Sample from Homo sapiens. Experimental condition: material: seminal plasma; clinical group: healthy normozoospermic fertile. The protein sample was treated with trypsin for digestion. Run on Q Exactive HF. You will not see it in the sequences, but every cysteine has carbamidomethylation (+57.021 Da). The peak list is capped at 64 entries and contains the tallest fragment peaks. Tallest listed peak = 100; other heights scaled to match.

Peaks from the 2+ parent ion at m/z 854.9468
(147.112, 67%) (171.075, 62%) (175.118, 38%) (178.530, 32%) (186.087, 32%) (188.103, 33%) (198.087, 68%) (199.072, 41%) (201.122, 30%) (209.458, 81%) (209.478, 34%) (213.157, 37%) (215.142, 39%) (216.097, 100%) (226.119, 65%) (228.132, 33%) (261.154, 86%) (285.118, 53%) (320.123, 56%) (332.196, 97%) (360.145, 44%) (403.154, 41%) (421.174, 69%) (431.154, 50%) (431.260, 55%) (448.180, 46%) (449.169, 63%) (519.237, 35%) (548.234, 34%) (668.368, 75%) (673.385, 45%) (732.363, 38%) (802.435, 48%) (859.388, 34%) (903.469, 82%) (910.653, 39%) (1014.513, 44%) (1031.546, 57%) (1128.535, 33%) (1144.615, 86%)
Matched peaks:
- 147.112: y1 +K
- 261.154: y2 +N
- 332.196: y3 +A
- 431.260: y4 +V
- 673.385: y6 +EL
- 802.435: y7 +E
- 903.469: y8 +T
- 1031.546: y9 +Q
- 1144.615: y10 +L
- 216.097: b2 +QS
- 1014.513: y9-NH3
- 198.087: b2-H2O
- 199.072: b2-NH3
- 285.118: b3-H2O
- 448.180: b4-H2O
- 449.169: b4-NH3
- 548.234: b5-NH3
- 188.103: a2
- 186.087: internal-AN
- 213.157: internal-VL
Candidate: QSSYVLQTEELVANK
How sure: 99%
Chemical formula: C74H121N19O27; Theoretical neutral mass: 1707.8679 Da; Matched intensity: 56%; Bonds covered: 10 of 14; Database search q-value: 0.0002; From protein: Semenogelin-1 (SEMG1, P04279); Taxon: Homo sapiens; Termini: one end was not made by the enzyme; Residues the ladder does not order: Q1-S2, S3-V5, E10-L11